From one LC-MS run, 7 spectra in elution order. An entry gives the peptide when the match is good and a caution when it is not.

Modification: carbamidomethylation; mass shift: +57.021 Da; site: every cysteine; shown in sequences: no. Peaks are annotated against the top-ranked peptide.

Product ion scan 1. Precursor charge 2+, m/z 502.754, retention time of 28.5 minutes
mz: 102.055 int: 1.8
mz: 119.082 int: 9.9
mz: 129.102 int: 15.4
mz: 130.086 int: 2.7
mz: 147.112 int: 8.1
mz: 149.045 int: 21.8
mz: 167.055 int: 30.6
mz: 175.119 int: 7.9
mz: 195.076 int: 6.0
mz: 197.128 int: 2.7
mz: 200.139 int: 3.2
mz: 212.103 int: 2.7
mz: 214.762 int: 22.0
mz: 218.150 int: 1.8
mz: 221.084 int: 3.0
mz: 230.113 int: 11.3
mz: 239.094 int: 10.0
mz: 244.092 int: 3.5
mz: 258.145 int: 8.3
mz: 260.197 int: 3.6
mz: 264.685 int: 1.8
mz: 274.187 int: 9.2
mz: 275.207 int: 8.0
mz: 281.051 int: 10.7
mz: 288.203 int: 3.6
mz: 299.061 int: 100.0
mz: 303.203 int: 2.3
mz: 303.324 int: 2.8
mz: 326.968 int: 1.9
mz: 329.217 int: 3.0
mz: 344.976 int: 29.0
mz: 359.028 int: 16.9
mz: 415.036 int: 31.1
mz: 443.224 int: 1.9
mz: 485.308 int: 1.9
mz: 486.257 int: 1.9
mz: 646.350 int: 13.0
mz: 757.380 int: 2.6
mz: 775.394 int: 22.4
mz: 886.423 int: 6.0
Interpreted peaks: {"imm. E": 102.055, "y1": 175.119, "b2-H2O": 212.103, "b2": 230.113, "y2": 288.203, "y7-H2O 2+": 443.224, "y5": 646.350, "y6-H2O": 757.380, "y6": 775.394, "y7-NH3": 886.423}
Interpretation: TQETQEIR [moderate, 75%]

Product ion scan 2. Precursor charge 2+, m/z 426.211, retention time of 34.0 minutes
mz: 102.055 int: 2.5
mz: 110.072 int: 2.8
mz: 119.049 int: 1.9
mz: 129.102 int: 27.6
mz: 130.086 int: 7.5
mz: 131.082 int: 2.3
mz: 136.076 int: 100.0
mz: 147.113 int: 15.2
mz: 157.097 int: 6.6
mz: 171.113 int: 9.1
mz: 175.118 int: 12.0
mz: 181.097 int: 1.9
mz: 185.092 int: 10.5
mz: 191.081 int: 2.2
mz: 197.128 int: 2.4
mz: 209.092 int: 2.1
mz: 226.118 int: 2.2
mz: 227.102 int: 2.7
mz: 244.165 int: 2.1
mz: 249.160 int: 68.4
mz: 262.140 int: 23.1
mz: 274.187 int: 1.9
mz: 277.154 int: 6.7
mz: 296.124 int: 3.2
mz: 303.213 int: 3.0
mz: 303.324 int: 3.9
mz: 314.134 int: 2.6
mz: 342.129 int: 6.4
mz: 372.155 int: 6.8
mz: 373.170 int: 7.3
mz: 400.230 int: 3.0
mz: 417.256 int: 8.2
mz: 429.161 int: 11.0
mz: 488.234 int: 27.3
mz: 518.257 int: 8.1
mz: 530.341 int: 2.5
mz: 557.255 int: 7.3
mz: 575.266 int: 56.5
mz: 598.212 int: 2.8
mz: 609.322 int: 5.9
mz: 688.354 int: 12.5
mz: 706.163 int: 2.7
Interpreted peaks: {"imm. E": 102.055, "y1-H2O": 129.102, "y1-NH3": 130.086, "imm. Y": 136.076, "y1": 147.113, "SP-CO internal": 157.097, "SP internal": 185.092, "PE-H2O internal": 209.092, "PE internal": 227.102, "a2": 249.160, "y2": 262.140, "b2": 277.154, "SPE-H2O internal": 296.124, "SPE internal": 314.134, "PED internal": 342.129, "y3-H2O": 373.170, "SPED internal": 429.161, "y4": 488.234, "y5-H2O": 557.255, "y5": 575.266, "y6": 688.354}
Interpretation: YISPEDK [strong, 90%]

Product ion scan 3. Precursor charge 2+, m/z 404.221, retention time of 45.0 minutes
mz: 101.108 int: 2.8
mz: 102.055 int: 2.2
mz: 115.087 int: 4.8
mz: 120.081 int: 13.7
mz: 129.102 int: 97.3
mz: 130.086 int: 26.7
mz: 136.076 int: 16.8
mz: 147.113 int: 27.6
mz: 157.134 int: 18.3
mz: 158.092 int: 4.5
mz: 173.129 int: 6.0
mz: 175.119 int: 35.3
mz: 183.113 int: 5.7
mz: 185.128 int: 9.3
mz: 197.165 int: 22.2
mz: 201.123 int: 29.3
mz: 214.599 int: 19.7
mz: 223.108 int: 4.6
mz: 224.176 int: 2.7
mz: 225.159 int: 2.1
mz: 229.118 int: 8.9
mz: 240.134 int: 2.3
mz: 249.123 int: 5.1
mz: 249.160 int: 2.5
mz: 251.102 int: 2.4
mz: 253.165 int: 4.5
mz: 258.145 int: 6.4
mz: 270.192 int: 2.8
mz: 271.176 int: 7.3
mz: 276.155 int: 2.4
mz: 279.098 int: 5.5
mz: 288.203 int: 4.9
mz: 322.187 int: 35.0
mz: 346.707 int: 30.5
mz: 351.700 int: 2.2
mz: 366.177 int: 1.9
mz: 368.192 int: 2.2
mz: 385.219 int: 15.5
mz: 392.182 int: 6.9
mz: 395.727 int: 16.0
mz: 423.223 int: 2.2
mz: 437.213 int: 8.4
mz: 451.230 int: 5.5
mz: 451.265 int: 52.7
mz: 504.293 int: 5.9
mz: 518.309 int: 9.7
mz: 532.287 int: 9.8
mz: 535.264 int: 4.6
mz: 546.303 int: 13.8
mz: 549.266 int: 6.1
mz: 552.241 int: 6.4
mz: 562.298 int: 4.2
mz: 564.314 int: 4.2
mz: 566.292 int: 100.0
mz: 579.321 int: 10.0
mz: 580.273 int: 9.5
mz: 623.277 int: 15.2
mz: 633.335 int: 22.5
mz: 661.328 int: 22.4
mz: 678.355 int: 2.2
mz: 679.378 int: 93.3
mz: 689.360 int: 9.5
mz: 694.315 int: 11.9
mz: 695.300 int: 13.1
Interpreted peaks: -
Interpretation: no reliable match

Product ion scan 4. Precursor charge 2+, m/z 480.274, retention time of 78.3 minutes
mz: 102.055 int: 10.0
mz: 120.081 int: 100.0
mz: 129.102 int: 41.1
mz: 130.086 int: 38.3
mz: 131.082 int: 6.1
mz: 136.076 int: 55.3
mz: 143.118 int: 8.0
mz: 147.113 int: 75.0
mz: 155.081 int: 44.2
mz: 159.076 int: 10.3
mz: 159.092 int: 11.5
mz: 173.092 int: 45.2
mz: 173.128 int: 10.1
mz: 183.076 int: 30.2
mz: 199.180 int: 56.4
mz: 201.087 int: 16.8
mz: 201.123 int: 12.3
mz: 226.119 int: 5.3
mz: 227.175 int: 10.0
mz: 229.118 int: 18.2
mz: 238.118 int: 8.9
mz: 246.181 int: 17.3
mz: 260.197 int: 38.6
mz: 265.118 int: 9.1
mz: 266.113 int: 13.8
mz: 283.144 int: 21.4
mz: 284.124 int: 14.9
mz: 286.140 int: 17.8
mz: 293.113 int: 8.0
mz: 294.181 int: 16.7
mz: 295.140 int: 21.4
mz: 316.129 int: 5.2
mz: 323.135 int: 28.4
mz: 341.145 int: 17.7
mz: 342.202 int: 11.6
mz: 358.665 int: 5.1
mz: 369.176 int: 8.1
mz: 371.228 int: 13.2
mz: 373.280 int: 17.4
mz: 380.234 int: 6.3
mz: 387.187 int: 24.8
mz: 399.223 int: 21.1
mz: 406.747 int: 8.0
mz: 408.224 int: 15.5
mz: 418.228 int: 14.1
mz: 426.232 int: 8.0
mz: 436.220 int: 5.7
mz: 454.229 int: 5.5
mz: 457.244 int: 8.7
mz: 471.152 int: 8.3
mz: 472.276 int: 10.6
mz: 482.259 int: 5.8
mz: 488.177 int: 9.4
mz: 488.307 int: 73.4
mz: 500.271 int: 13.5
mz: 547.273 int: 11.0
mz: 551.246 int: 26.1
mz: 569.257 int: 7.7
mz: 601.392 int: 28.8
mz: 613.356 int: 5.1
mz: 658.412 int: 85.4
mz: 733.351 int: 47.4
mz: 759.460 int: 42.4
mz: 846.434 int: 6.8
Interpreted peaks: {"a1": 102.055, "y1-H2O": 129.102, "y1-NH3": 130.086, "TG-CO internal": 131.082, "y1": 147.113, "TG internal": 159.076, "a2": 173.092, "b2-H2O": 183.076, "II-CO internal": 199.180, "b2": 201.087, "ID-CO internal": 201.123, "II internal": 227.175, "ID internal": 229.118, "y2": 260.197, "b3-H2O": 284.124, "GID internal": 286.140, "b4-H2O": 341.145, "IDI internal": 342.202, "y7-H2O 2+": 371.228, "y3": 373.280, "y7 2+": 380.234, "TGID internal": 387.187, "GIDI internal": 399.223, "y8-H2O 2+": 406.747, "b5-H2O": 454.229, "y4": 488.307, "b6-H2O": 569.257, "y5": 601.392, "y6": 658.412, "y7": 759.460}
Interpretation: EATGIDIIK [very strong, 99%]

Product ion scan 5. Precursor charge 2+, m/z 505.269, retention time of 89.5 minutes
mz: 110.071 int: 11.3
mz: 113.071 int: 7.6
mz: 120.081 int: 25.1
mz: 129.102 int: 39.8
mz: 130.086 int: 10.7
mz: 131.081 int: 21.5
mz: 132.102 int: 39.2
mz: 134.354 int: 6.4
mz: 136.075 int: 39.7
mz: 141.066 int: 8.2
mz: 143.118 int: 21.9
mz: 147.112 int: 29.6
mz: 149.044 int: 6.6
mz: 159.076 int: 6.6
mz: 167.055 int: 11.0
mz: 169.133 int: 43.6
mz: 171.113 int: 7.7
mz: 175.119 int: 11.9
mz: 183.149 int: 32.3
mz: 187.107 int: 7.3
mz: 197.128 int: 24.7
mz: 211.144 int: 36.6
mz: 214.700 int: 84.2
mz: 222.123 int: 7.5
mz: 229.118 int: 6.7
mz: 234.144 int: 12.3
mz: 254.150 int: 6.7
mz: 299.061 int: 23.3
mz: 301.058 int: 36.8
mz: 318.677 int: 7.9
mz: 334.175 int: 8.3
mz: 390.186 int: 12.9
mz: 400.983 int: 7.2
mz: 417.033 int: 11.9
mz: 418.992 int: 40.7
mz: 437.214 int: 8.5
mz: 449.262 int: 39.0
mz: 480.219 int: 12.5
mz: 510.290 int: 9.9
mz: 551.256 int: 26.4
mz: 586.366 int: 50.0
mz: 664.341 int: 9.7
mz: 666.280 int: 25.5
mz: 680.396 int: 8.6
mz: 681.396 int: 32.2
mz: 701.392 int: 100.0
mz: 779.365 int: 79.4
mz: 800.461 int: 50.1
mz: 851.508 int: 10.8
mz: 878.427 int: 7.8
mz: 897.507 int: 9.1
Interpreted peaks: -
Interpretation: no reliable match

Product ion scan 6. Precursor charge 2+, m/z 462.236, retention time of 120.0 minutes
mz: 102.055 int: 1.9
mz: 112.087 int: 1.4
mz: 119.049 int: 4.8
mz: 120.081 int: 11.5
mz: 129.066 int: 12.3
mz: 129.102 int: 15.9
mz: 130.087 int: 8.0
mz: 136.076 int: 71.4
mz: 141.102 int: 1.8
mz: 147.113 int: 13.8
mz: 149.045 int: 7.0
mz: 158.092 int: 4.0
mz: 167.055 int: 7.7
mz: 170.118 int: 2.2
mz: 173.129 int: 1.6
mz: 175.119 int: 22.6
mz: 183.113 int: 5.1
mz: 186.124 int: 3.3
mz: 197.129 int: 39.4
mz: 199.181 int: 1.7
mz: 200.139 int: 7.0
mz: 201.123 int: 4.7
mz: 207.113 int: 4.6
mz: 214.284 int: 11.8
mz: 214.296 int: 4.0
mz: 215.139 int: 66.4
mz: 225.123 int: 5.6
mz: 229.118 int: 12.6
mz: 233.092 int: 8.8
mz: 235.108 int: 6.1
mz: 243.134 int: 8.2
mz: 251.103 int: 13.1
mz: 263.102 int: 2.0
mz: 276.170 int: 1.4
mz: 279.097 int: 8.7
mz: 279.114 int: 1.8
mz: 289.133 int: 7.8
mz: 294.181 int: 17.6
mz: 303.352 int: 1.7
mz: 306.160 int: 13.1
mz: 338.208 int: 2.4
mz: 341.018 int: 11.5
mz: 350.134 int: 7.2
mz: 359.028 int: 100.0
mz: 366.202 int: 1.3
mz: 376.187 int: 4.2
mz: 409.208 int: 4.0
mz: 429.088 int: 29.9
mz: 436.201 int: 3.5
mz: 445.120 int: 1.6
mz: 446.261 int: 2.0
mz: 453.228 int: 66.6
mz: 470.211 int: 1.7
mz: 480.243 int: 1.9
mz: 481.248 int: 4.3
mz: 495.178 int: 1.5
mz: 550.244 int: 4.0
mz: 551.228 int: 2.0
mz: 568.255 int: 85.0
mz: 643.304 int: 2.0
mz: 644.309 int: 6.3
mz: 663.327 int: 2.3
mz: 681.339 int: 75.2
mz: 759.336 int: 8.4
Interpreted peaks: {"a1": 102.055, "imm. R-NH3": 112.087, "imm. F": 120.081, "y1-NH3": 158.092, "y1": 175.119, "LD-CO internal": 201.123, "a2": 215.139, "b2-H2O": 225.123, "LD internal": 229.118, "DF-CO internal": 235.108, "b2": 243.134, "DF internal": 263.102, "FM internal": 279.114, "y2-NH3": 289.133, "y2": 306.160, "b3-H2O": 338.208, "LDF internal": 376.187, "y3-NH3": 436.201, "y3": 453.228, "y4-H2O": 550.244, "y4-NH3": 551.228, "y4": 568.255, "y5-H2O": 663.327, "y5": 681.339}
Interpretation: EILDFMR [strong, 90%]

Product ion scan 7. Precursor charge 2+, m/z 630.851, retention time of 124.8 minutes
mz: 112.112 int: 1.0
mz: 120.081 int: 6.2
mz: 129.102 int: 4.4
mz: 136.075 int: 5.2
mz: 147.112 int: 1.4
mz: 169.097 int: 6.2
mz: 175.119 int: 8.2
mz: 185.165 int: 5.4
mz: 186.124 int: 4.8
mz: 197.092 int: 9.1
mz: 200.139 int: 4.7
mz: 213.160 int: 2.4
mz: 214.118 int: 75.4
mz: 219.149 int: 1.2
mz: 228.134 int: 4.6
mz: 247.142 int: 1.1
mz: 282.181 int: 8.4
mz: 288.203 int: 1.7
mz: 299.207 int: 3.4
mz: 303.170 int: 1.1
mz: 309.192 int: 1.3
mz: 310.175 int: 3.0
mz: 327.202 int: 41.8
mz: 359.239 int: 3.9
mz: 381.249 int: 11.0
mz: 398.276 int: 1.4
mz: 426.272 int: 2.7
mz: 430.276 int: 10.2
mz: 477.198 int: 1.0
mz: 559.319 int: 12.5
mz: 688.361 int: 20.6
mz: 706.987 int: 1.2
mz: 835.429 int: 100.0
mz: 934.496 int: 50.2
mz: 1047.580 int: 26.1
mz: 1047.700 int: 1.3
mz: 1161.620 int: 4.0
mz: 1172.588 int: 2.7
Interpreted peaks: -
Interpretation: no peptide assigned

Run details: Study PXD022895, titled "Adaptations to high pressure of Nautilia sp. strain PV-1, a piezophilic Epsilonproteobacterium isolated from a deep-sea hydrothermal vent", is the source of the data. Source species: Nautilia sp. PV-1. Cells lysed in Laemmli buffer with sonication and urea, SDS-PAGE gel bands trypsin-digested, peptides desalted on a precolumn and separated on a 75 µm nano column; label-free spectral counting on Q Exactive HF with nanoelectrospray. Sample details: strain: PV-1; material: cells; genome: NZ_CP026530. Proteins were cut into peptides with trypsin. Acquisition instrument: Q Exactive HF.